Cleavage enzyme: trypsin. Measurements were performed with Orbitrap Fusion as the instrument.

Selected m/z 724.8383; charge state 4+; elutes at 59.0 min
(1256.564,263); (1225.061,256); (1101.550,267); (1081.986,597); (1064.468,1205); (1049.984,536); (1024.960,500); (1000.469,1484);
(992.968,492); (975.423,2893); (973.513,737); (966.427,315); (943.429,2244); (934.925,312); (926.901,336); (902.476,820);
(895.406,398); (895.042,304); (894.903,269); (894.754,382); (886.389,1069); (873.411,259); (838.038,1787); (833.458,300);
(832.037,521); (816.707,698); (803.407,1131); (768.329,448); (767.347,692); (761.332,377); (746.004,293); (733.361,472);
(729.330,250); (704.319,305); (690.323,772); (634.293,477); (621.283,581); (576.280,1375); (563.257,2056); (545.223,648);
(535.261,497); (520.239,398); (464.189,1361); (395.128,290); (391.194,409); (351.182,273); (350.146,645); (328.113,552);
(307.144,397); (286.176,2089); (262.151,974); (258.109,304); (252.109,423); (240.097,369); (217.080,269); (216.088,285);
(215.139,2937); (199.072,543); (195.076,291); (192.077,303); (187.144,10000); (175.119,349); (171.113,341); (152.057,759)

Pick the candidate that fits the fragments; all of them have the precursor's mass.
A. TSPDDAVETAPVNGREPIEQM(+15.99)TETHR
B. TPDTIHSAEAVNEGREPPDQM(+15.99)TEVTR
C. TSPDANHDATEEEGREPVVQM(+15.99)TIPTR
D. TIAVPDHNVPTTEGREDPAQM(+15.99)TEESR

D; TIAVPDHNVPTTEGREDPAQM(+15.99)TEESR.

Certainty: 0.99
Peak identities:
* 171.113 = int. AV
* 175.119 = y1
* 187.144 = a2
* 215.139 = b2
* 252.109 = y4-NH3^2
* 262.151 = y2
* 286.176 = b3
* 350.146 = int. PDH
* 391.194 = y3
* 464.189 = int. PDHN
* 520.239 = y4
* 563.257 = int. PDHNV
* 621.283 = y5
* 704.319 = y6-CH4SO
* 729.330 = y13-CH4SO^2
* 761.332 = y13^2
* 767.347 = y20^3
* 768.329 = y6
* 838.038 = y22^3
* 894.903 = y16-CH4SO^2
* 895.406 = y16-CH4SO^2 13C
* 926.901 = y16^2
* 943.429 = y17-CH4SO^2
* 966.427 = y17-H2O^2
* 975.423 = y17^2
* 992.968 = y18-CH4SO^2
* 1000.469 = y9-CH4SO
* 1024.960 = y18^2
* 1049.984 = y19-CH4SO^2
* 1064.468 = y9
* 1081.986 = y19^2
* 1256.564 = y22^2
Probably mixed in: DTEQAVLNPTAC(+57.02)K, charge 2, m/z 723.85; its peaks: b2 217.080, y2 307.144, b5 545.223, y5 576.280, y6 690.323, y7 803.407, y8 902.476, y9 973.513